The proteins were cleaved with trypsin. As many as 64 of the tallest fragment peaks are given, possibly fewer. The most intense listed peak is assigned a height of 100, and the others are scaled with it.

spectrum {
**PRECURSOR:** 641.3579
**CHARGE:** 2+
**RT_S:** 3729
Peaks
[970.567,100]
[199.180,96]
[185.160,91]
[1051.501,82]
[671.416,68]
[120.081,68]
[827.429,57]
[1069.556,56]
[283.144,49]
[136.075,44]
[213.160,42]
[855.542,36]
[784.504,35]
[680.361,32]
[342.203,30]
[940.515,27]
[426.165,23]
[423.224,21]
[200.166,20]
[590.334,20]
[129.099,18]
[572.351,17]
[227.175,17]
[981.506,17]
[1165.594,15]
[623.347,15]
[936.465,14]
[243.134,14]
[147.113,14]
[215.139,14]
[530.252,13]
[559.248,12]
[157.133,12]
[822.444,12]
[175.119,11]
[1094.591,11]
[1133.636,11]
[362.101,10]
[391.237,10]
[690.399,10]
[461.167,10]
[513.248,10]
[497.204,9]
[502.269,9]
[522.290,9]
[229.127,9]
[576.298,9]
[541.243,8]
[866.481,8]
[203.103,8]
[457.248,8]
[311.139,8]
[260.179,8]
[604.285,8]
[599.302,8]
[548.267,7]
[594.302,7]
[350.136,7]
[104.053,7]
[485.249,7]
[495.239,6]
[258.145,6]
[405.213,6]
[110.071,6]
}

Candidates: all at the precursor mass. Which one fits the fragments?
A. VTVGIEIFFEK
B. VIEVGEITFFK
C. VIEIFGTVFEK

Selected: C, VIEIFGTVFEK. Tally of matched b and y ions: 2 for A, 5 for B and 9 for C.

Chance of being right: 99%
Ions assigned: {"147.113": "y_1 +K", "423.224": "y_3 +FE", "522.290": "y_4 +V", "680.361": "y_6 +GT", "827.429": "y_7 +F", "940.515": "y_8 +I", "1069.556": "y_9 +E", "213.160": "b_2 +VI", "342.203": "b_3 +E", "258.145": "y_2-H2O", "405.213": "y_3-H2O", "120.081": "Imm-F"}
Probably co-isolated: FYDAIVNALVR (2+), giving y_1 175.119, b_2 311.139, b_3 426.165, b_4 497.204, y_5 572.351, y_6 671.416, y_7 784.504, y_8 855.542, y_9 970.567, y_10 1133.636